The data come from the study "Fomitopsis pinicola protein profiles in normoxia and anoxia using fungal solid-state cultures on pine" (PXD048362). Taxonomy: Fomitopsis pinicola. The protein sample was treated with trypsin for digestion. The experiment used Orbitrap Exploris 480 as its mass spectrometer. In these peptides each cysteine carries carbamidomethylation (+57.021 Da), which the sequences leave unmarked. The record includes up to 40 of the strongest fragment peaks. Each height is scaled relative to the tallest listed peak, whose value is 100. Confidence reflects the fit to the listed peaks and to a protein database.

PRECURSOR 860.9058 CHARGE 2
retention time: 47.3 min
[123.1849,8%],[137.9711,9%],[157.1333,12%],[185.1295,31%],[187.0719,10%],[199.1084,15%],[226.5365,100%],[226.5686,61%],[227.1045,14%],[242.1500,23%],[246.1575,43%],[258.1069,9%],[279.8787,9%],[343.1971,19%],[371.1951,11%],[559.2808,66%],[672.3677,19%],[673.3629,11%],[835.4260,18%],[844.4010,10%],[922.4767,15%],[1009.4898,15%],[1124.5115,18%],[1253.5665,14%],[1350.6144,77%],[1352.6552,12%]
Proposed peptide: IAGEPEDSSYIPTDAR (confidence 0.99)
Modifications: none
Calculated mass: 1719.7952 Da
Explained intensity: 66%
Bonds covered: 11 of 15
Protein match: Glutamine-dependent NAD(+) synthetase (FOMPIDRAFT_159416, S8FI56)
Protein positions: 402-417
Observed mass: 1719.797 Da
Residues whose order the peaks leave open: I1-A2, P12-D14, A15-R16
Peak annotations:
ion	m/z
a2	157.13
b2	185.13
internal GE	187.07
internal PT	199.11
internal EP	227.10
b3	242.15
y2	246.16
internal AGE	258.11
a4	343.20
b4	371.20
y5	559.28
y6	672.37
y7	835.43
y8	922.48
y9	1009.49
y10	1124.51
y11	1253.57
y12	1350.61